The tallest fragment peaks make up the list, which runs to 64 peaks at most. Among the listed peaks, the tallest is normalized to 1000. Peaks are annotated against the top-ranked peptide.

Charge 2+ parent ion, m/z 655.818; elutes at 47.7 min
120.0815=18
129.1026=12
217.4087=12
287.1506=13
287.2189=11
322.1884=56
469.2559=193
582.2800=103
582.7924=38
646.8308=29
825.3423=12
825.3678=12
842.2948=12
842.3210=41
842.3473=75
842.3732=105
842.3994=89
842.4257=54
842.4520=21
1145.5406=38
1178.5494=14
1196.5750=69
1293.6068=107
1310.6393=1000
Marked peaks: y2 = 322.1884 | b4 = 469.2559 | b8 = 842.3732 | b10 = 1145.5406 | b8-NH3 = 825.3423 | imm. F = 120.0815
Proposed peptide: RTNPNSGDFRF
Posterior probability: 90%
Lower-ranked matches: none close
Mods: none; Calculated mass: 1309.6163 Da; Explained intensity: 20%; Bonds covered: 4 of 10; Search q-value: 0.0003; Species: Homo sapiens

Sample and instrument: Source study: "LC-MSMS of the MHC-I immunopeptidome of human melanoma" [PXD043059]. Source organism: Homo sapiens. Protease digestion: not performed. MS used: orbitrap.